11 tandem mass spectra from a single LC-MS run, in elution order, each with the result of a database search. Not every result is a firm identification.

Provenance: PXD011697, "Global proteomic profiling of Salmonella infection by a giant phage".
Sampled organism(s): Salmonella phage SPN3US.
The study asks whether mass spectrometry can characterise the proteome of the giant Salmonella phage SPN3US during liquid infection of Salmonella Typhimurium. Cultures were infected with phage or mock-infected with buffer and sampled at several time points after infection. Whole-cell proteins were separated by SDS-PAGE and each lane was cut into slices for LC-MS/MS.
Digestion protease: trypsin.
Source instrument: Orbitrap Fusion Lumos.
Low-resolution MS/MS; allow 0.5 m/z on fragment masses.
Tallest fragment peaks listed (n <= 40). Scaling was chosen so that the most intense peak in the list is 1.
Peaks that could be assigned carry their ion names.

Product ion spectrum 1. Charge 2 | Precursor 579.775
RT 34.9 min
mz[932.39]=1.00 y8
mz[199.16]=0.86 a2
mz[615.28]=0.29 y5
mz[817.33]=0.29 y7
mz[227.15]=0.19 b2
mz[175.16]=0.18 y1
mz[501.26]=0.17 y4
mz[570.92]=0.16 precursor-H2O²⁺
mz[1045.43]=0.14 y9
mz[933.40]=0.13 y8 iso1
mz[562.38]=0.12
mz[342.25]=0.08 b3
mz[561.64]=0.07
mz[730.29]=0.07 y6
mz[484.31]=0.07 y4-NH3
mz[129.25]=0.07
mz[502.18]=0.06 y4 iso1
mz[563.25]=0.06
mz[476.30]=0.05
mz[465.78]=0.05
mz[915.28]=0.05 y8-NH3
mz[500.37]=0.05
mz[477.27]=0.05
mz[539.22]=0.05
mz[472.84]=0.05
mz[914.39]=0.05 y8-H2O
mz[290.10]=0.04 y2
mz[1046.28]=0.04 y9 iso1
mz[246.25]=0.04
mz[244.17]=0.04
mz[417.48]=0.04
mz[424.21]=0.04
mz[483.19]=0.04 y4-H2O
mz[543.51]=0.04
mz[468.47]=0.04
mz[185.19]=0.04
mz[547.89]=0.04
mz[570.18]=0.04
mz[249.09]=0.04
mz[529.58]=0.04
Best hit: IIDSDNPNDR
Confidence in the match: very high, 99%
Close rivals: nothing close
Backbone bonds with an ion: 8 of 9; Taxon: Salmonella phage

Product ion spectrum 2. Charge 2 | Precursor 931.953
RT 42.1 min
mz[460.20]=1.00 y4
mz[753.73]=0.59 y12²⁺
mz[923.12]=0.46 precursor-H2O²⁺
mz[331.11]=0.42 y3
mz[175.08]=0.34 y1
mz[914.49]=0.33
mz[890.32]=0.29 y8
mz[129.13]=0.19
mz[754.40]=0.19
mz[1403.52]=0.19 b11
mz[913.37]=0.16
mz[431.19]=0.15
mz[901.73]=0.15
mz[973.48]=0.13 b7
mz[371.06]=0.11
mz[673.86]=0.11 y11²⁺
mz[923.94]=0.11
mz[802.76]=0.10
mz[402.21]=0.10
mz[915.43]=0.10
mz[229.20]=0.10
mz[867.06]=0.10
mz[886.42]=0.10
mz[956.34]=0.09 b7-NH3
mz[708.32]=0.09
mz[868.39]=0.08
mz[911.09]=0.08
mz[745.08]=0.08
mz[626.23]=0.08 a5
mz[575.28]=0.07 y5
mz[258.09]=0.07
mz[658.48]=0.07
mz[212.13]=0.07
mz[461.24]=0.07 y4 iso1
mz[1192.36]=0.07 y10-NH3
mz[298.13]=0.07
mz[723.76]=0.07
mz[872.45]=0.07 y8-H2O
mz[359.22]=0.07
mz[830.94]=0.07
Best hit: IKDC(+57.02)HYRPAFDEGVR
Confidence in the match: very high, 98%
Close rivals: nothing close
Backbone bonds with an ion: 7 of 14

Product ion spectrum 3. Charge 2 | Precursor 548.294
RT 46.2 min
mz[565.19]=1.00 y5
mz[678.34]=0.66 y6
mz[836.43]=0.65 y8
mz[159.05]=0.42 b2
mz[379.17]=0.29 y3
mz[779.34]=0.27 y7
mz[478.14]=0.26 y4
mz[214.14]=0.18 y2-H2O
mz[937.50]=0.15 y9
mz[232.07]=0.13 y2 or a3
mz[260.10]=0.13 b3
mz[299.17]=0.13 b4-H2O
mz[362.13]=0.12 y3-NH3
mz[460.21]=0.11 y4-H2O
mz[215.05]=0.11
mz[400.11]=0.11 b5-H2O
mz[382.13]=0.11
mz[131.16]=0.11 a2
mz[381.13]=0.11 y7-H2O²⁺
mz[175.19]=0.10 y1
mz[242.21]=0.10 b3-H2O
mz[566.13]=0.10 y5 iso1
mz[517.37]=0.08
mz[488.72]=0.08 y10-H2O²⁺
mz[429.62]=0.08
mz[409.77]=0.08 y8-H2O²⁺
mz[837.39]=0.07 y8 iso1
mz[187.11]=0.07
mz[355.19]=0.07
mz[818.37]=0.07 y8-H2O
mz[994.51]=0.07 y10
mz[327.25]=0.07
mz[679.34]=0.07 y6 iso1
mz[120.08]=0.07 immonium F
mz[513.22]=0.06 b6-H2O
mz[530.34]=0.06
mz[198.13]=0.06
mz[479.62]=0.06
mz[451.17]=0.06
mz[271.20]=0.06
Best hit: TGTGTLSVFGR
Confidence in the match: very high, 99%
Close rivals: nothing close
Backbone bonds with an ion: 9 of 10; Taxon: Salmonella phage

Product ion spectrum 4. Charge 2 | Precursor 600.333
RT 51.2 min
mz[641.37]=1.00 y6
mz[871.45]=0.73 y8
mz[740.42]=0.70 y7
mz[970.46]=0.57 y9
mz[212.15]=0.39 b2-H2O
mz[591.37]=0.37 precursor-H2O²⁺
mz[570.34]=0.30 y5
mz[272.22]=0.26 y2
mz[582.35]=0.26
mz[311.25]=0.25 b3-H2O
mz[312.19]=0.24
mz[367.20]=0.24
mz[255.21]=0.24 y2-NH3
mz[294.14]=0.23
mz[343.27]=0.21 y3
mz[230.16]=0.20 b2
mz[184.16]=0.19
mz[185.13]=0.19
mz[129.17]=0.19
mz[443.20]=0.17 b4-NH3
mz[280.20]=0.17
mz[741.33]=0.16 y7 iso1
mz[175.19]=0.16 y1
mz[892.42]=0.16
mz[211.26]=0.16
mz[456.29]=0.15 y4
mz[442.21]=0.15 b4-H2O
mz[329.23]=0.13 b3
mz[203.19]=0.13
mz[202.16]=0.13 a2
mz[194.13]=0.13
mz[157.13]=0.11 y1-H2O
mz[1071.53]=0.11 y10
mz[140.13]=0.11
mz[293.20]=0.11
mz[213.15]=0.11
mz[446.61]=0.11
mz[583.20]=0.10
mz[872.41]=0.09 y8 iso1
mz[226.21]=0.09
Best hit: QTVMVANLAPR
Confidence in the match: very high, 99%
Close rivals: nothing close
Backbone bonds with an ion: 10 of 10

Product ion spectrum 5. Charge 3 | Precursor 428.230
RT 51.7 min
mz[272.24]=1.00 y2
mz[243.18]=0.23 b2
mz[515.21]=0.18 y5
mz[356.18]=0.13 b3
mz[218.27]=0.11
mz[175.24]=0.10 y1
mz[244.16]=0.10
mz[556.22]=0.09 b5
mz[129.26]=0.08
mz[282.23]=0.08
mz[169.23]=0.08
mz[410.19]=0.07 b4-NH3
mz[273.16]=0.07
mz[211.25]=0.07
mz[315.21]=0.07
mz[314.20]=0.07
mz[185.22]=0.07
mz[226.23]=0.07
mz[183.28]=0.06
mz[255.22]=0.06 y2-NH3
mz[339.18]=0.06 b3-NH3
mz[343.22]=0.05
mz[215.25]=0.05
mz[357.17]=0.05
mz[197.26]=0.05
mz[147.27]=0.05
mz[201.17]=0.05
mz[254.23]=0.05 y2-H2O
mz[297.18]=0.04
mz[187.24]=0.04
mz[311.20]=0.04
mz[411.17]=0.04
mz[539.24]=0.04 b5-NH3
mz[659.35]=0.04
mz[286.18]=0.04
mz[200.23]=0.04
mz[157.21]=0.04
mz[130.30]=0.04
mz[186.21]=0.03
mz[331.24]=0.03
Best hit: NQIAELVGADPR
Confidence in the match: very high, 99%
Close rivals: nothing close
Backbone bonds with an ion: 6 of 11

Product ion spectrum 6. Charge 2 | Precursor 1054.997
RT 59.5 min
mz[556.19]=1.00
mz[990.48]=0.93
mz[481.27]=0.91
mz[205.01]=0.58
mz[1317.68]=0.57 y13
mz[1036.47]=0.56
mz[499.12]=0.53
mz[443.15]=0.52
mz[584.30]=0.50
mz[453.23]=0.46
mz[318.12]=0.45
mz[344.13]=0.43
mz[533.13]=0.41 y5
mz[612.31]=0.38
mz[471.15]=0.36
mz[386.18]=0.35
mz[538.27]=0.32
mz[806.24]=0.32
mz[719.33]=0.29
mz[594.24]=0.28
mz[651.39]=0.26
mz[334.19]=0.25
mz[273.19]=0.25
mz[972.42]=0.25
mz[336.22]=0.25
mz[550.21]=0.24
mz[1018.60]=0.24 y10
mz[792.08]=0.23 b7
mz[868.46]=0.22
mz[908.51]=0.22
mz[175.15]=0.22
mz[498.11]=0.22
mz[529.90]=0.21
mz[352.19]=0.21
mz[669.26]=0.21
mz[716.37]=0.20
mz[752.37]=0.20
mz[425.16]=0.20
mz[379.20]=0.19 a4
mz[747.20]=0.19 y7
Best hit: MMSGQEQPDSGTITLGETVK
Confidence in the match: low, 60%
Close rivals: nothing close

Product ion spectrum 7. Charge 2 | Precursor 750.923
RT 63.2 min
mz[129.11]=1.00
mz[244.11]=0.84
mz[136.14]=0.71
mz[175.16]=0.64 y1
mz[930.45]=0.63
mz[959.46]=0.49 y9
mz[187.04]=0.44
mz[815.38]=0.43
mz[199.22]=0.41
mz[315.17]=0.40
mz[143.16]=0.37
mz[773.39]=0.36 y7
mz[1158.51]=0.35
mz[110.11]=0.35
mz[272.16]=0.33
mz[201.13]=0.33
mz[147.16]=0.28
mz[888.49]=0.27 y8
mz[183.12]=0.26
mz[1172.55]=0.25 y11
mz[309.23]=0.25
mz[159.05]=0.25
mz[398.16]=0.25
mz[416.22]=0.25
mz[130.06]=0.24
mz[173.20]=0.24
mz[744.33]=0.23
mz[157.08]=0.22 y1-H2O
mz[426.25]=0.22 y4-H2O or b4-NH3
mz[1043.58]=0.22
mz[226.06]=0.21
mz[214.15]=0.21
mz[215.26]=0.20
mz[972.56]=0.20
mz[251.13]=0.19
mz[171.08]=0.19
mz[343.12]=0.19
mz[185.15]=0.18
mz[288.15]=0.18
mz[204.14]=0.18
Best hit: KTVNVADIESVVAR
Confidence in the match: high, 90%
Close rivals: nothing close
Backbone bonds with an ion: 5 of 13

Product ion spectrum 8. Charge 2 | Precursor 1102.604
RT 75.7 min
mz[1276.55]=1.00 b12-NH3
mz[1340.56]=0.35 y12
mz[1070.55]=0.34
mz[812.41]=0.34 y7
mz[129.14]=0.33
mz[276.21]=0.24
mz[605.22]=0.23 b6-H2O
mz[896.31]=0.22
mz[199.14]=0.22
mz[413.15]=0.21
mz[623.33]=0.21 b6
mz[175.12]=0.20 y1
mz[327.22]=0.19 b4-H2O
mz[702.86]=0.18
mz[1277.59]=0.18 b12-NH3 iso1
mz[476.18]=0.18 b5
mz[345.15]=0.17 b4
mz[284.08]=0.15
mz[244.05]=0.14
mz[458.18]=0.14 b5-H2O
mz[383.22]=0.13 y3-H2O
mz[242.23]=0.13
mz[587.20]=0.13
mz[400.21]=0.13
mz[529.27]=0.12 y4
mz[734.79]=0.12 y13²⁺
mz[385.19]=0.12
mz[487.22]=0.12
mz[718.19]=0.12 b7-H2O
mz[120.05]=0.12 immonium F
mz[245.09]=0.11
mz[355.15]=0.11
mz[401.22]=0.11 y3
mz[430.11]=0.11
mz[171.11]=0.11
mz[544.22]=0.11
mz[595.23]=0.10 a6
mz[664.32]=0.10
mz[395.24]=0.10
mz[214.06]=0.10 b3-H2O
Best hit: GSSLMFLKPGM(+15.99)QVPVSQLIR
Confidence in the match: high, 90%
Close rivals: nothing close
Backbone bonds with an ion: 9 of 19

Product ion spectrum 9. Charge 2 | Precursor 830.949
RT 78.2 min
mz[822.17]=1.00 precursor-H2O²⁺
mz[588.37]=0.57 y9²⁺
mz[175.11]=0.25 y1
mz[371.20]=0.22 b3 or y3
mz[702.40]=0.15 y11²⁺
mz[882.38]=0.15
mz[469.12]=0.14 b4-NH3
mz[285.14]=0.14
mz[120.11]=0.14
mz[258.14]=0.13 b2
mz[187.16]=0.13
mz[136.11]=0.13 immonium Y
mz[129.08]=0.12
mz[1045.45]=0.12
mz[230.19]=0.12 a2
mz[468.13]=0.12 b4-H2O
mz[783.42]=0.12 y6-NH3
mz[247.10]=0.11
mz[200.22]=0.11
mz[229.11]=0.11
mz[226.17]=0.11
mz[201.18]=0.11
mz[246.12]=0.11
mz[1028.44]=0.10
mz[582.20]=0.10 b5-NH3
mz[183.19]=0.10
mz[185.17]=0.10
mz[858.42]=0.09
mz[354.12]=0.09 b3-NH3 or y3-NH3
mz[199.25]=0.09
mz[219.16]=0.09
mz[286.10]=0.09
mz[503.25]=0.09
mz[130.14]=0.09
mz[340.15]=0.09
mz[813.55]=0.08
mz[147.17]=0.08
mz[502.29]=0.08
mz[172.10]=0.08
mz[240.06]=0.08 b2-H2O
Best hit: QELDLYVC(+57.02)LRPVR
Confidence in the match: high, 90%
Close rivals: nothing close
Backbone bonds with an ion: 3 of 12

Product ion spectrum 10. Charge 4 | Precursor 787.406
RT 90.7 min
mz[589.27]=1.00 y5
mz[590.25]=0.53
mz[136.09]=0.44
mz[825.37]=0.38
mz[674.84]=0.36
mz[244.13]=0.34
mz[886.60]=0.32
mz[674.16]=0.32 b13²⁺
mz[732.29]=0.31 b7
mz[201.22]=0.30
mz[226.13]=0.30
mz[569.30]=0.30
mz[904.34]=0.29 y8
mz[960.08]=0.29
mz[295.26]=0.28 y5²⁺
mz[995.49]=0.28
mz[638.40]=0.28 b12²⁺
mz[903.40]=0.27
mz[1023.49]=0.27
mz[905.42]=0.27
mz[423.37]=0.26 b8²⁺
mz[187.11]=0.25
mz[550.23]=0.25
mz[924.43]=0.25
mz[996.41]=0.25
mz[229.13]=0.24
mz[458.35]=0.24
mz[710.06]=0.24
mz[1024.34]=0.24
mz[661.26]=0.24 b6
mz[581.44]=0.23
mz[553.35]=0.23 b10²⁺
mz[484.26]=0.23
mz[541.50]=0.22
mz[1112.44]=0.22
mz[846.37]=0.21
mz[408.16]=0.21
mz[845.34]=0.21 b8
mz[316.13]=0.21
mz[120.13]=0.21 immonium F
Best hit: GHHTDIAIIM(+15.99)GLAGNEPATVDIDSIPGFIR
Confidence in the match: high, 90%
Close rivals: nothing close
Backbone bonds with an ion: 8 of 29

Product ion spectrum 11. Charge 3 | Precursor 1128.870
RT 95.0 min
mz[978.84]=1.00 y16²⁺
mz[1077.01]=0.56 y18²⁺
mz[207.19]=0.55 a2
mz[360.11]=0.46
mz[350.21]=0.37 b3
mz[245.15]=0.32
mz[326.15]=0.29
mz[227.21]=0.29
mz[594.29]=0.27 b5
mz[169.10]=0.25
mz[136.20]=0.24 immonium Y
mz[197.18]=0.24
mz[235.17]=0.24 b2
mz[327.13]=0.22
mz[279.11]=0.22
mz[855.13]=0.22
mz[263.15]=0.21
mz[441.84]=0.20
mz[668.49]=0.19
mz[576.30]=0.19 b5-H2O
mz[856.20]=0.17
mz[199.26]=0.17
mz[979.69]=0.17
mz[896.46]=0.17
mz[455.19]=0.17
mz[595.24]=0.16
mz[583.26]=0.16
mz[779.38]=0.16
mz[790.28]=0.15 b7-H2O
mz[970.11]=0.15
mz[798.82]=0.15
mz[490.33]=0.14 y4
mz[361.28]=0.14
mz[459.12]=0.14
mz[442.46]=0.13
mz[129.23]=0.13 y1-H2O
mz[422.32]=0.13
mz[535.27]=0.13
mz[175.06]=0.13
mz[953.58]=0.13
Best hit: SFDEDVDYYVPVPEVEKLENQHFDEITK
Confidence in the match: high, 90%
Close rivals: nothing close
Backbone bonds with an ion: 6 of 27